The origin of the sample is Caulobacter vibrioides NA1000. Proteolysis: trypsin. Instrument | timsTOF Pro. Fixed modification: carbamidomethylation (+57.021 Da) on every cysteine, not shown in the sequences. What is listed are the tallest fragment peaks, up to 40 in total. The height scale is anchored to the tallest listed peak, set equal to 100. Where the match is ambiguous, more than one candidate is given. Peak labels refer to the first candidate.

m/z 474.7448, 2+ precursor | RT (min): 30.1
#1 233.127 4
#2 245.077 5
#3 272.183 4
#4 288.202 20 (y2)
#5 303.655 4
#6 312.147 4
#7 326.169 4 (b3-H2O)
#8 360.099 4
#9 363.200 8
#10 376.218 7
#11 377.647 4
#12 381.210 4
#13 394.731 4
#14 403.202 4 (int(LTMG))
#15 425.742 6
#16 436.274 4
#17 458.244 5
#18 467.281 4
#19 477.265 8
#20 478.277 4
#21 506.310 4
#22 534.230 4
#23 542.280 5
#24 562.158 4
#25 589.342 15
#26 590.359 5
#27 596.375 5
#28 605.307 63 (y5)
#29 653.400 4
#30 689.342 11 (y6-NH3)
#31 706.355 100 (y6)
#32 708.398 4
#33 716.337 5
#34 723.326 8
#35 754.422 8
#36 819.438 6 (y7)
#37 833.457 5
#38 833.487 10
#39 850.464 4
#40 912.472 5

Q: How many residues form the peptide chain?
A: Peptide length = 8 residues.

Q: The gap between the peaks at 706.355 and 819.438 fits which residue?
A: Gap: 113.083 | Match: leucine or isoleucine (L/I) | Residue mass: 113.084

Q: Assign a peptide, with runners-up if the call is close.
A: ELTMGELR [very strong]